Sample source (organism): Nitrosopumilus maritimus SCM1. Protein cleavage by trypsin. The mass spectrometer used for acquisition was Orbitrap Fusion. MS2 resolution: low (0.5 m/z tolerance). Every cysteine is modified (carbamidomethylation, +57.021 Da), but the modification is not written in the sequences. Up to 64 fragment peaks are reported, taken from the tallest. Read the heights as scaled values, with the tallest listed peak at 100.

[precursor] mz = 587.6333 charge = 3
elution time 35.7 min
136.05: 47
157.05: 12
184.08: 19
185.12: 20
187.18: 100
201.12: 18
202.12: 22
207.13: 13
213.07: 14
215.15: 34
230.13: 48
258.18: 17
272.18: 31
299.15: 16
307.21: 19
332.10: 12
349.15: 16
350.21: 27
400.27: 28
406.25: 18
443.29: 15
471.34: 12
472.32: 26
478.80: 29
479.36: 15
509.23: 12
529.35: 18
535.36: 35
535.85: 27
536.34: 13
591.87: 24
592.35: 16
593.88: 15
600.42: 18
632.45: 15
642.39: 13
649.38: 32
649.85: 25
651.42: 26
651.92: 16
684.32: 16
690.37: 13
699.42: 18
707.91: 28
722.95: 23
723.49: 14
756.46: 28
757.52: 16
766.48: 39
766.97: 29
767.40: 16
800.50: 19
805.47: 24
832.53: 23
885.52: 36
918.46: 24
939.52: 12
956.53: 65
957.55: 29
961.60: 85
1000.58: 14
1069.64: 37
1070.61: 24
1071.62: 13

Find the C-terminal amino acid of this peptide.
Arginine, i.e. R.

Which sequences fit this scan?
NDSFDILAENLEKPR
Certainty: 0.99
Other candidates: none in contention

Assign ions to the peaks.
202.12: a_2; 213.07: b_2-NH3; 230.13: b_2; 272.18: y_2; 299.15: b_3-H2O; 400.27: y_3; 443.29: y_7^2; 478.80: y_8^2; 529.35: y_4; 535.36: y_9^2; 591.87: y_10^2; 642.39: y_5; 649.38: y_11^2; 722.95: y_12^2; 756.46: y_6; 757.52: y_6 iso1; 766.48: y_13^2; 805.47: b_7; 885.52: y_7; 939.52: y_8-NH3; 956.53: y_8; 957.55: y_8 iso1; 1069.64: y_9; 1070.61: y_9 iso1

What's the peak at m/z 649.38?
m/z 649.38, ion y_11^2, the last 11 residues (DILAENLEKPR), charge 2+.

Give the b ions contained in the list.
b2 and b7.

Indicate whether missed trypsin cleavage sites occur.
Zero.

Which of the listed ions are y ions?
y2, y3, y4, y5, y6, y7, y8, y9, y10, y11, y12 and y13.